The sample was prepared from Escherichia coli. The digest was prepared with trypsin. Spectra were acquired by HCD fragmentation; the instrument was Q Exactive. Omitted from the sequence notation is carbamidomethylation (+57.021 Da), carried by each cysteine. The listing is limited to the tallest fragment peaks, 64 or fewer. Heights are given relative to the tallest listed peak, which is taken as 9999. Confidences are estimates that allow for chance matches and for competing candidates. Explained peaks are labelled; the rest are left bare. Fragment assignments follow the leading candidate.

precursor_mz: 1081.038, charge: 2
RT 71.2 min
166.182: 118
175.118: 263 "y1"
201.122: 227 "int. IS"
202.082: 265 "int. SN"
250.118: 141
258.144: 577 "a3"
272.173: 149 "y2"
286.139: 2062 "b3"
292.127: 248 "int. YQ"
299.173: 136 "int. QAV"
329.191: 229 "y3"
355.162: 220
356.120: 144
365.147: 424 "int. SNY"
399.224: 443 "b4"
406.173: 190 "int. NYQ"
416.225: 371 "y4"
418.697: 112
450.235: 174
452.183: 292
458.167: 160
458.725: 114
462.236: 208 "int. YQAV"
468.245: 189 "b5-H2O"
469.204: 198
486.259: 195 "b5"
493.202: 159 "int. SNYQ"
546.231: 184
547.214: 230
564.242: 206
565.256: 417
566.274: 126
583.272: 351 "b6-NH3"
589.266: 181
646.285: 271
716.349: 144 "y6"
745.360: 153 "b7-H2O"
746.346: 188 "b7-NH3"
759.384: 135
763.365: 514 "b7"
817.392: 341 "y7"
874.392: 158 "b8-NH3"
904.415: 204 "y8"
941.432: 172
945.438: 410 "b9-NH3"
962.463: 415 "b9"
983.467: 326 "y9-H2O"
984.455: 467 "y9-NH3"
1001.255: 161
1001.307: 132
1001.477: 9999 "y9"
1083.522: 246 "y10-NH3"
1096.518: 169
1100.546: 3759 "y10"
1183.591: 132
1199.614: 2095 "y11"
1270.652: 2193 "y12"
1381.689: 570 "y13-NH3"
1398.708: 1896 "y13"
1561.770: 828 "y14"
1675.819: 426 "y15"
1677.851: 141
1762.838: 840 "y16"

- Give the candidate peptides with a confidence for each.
  * DGIISNYQAVVPSTWNSGPR (prob. 0.99)

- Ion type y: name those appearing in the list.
  y1, y2, y3, y4, y6, y7, y8, y9, y10, y11, y12, y13, y14, y15 and y16.